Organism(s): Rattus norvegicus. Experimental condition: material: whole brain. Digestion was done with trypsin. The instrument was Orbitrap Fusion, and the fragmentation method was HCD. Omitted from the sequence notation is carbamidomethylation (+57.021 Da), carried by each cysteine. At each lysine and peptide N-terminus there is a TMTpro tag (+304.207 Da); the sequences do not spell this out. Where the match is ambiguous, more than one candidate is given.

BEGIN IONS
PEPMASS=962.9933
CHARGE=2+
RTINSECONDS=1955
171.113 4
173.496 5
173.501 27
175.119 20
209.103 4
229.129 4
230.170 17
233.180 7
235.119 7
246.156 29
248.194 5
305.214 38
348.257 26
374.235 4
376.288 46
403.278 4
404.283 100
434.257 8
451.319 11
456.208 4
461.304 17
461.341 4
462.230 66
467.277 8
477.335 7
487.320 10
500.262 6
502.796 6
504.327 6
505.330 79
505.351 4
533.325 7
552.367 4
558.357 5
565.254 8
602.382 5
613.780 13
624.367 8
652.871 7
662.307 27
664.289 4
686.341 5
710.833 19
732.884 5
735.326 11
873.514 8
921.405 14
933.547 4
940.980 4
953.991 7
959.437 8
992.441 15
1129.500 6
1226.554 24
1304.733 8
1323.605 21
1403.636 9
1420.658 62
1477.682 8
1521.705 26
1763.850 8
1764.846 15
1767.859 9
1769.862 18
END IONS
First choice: VTPPPHAWASDSEAR
Confidence in the match: firm, 99%
Modifications: only the fixed ones; Elemental formula: C79[13C]7H130N22[15N]2O26; Calculated mass: 1923.9764 Da; Error: -2.2 ppm; Explained intensity: 71%; Backbone bonds with an ion: 12 of 14; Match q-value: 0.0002; Source protein: NADH:ubiquinone oxidoreductase subunit V3 (Ndufv3, G3V644); Position in protein: 117-131; Measured neutral mass: 1923.972 Da
Annotated peaks:
- y(1)+, 175.119
- int(HA), 209.103
- y(2)-NH3+, 229.129
- int(PH), 235.119
- y(2)+, 246.156
- tag ion, 305.214
- a(1)+, 376.288
- b(1)+, 404.283
- y(4)+, 462.230
- a(2)+, 477.335
- b(2)-H2O+, 487.320
- int(PPPHA), 500.262
- b(7)++, 502.796
- b(2)+, 505.330
- y(10)++, 565.254
- b(3)+, 602.382
- y(11)++, 613.780
- y(12)++, 662.307
- y(6)+, 664.289
- int(PPPHAW), 686.341
- y(13)++, 710.833
- y(7)+, 735.326
- y(8)+, 921.405
- b(6)+, 933.547
- p-H2O++, 953.991
- y(9)+, 992.441
- y(10)+, 1129.500
- y(11)+, 1226.554
- y(12)+, 1323.605
- y(13)-NH3+, 1403.636
- y(13)+, 1420.658
- y(14)+, 1521.705